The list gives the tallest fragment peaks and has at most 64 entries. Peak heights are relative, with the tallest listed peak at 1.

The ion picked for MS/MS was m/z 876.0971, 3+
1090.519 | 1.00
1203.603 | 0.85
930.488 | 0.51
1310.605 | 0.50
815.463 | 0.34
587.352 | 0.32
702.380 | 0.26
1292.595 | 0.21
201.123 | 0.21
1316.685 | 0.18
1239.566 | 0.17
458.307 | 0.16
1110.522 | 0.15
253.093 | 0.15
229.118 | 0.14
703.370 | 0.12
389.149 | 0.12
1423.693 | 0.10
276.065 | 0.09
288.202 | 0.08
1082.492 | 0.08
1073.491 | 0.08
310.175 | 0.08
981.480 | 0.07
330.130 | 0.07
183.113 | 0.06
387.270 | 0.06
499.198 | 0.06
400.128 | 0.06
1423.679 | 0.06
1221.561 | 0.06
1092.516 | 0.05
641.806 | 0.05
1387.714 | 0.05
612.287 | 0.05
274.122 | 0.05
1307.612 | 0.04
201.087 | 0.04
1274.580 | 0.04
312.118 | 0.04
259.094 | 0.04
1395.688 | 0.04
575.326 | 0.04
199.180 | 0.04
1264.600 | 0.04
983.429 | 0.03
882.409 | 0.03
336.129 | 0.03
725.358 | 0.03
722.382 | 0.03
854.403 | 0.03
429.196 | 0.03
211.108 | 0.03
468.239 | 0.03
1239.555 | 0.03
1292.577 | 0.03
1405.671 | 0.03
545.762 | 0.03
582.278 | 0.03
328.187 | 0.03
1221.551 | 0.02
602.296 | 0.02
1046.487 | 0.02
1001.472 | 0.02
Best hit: EVVKHEC[+57.0215]VEEAILC[+57.0215]DIDEAVIR
Reliability: firm, 99%
Not ruled out: none
Mass error: -3.2 ppm | Explained intensity: 85% | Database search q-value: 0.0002 | Source protein: PABS domain-containing protein (BJF96_g7138, A0A444S2T1) | Protein positions: 103-124 | Taxon: Verticillium dahliae | Neutral mass: 2625.269 Da | Residues the ladder does not order: E1-V2, K4-E6, I21-R22
What each peak is: 1090.519 = y9, 1203.603 = y10, 930.488 = y8, 1310.605 = b11, 815.463 = y7, 587.352 = y5, 702.380 = y6, 1292.595 = b11-H2O, 201.123 = a2, 1316.685 = y11, 1239.566 = b10, 458.307 = y4, 1110.522 = b9, 229.118 = b2, 389.149 = internal EC[+57.0215]V, 1423.693 = b12, 276.065 = internal C[+57.0215]D, 288.202 = y2, 1073.491 = y9-NH3, 310.175 = b3-H2O, 981.480 = b8, 330.130 = internal EEA, 387.270 = y3, 1221.561 = b10-H2O, 1092.516 = b9-H2O, 1387.714 = y12, 274.122 = internal LC[+57.0215], 201.087 = internal EA, 312.118 = internal EEA-H2O, 259.094 = internal EE, 1395.688 = a12, 575.326 = b5-H2O, 882.409 = b7, 722.382 = b6, 429.196 = internal VEEA, 211.108 = b2-H2O, 1405.671 = b12-H2O, 545.762 = y9++, 328.187 = b3, 602.296 = y10++

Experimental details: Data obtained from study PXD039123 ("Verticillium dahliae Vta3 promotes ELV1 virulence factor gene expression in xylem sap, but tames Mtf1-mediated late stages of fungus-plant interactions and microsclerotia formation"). Origin (species): Verticillium dahliae JR2. Experimental condition: strain: JR2; material: mycelium; medium: potato dextrose medium; time: 5 days growth; extract: GFP-Trap pull-down eluate. The protein sample was treated with trypsin for digestion. Spectra were acquired on Q Exactive HF. Multiply charged fragments may be listed at their singly charged m/z, since the data were charge-deconvoluted.